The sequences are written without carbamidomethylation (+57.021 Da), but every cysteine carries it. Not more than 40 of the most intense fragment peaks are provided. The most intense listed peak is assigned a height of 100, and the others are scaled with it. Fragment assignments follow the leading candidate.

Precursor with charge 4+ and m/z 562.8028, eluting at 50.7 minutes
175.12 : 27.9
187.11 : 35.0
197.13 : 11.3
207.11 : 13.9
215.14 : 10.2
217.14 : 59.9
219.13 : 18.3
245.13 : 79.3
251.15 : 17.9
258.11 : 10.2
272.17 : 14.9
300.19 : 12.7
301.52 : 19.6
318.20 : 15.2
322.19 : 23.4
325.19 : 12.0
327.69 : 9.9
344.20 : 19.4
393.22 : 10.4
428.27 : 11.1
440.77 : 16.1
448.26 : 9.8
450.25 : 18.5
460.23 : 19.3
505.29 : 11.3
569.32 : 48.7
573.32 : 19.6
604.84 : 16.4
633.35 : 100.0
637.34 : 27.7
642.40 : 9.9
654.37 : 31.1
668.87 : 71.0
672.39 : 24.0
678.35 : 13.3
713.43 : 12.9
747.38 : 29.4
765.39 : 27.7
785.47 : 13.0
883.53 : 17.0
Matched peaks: y1+ 175.12 | b2+ 251.15 | internal GAE 258.11 | y2+ 272.17 | b3+ 322.19 | y5++ 327.69 | b4+ 393.22 | y3+ 428.27 | y7++ 440.77 | b5+ 450.25 | y8++ 505.29 | y10++ 569.32 | y11++ 604.84 | y12++ 633.35 | y5-NH3+ 637.34 | y5+ 654.37 | y13++ 668.87 | b7+ 678.35 | b8-H2O+ 747.38 | b8+ 765.39
Top candidate: IHAAGLDSFAGAGAELLPERPR
Probability: 0.99
Calculated monoisotopic mass: 2247.1760 Da; Precursor mass error: +2.7 ppm; Matched intensity: 55%; Bonds covered: 16 of 21; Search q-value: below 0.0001; Source protein: Cyclic dehypoxanthine futalosine synthase (mqnC, A0ABY6I9P9); Residues: 169-190; Stretches of unproven order: I1-H2, L6-D7, G13-A14, P18-E19

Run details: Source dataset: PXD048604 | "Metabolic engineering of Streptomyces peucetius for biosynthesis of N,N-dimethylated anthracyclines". The sample was sourced from Streptomyces peucetius subsp. caesius. Digestion enzyme: trypsin. MS/MS on Q Exactive HF, fragmentation by HCD.